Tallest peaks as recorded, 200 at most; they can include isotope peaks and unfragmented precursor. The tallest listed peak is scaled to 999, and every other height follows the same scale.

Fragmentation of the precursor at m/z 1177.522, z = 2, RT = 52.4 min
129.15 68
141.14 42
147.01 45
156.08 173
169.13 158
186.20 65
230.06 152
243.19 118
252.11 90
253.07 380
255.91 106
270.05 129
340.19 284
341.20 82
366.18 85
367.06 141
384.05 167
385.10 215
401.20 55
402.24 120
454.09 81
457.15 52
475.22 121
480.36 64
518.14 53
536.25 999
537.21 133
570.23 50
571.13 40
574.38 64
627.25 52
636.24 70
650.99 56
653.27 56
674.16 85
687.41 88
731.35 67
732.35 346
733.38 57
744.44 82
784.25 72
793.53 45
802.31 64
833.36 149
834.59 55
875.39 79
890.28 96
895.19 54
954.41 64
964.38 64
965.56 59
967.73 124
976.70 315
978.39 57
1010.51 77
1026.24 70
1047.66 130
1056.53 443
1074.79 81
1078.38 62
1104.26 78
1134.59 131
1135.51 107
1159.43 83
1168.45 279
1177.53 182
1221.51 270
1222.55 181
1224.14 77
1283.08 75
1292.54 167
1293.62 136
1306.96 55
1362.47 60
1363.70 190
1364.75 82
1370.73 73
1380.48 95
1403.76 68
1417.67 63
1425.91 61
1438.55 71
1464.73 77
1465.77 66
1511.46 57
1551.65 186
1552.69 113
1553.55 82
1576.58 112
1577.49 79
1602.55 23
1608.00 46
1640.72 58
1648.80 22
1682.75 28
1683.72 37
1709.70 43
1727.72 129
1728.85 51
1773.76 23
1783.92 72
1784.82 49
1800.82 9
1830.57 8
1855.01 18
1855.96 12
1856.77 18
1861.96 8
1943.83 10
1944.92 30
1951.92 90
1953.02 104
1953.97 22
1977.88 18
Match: LEPASESSDTDEEMTPVPVSPH
Reliability: 0.99
Alternatives: nothing close
Chemical formula: C98H152N24O41S | Calculated mass: 2353.0268 Da | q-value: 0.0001 | Species: Mus musculus
Peak labels: y1 156.08, b2 243.19, y2 253.07, b3 or y3 340.19, b5-18 480.36, y5 536.25, y5 M+1 537.21, b6 627.25, y7 732.35, y7 M+1 733.38, y8 833.36, y9 964.38, y20-18^2+ 1047.66, y20^2+ 1056.53, prec-18^2+ 1168.45, y11 1222.55, a13 1362.47, y13 1438.55, y15 1640.72, y16-18 1709.70, y16 1727.72, y16 M+1 1728.85, b17-18 1800.82, y17 1856.77, y18 1943.83

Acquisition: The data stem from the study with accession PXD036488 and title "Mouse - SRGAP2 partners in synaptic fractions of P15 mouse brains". Sample: Mus musculus. Sample details: strain: Swiss; material: brain synaptic membrane fraction; time: postnatal day 15; extract: co-immunoprecipitation, on-bead tryptic digest. The digestion used trypsin. The measurements used Orbitrap Fusion as the mass spectrometer and HCD for fragmentation. Low-resolution MS/MS; allow 0.5 m/z on fragment masses.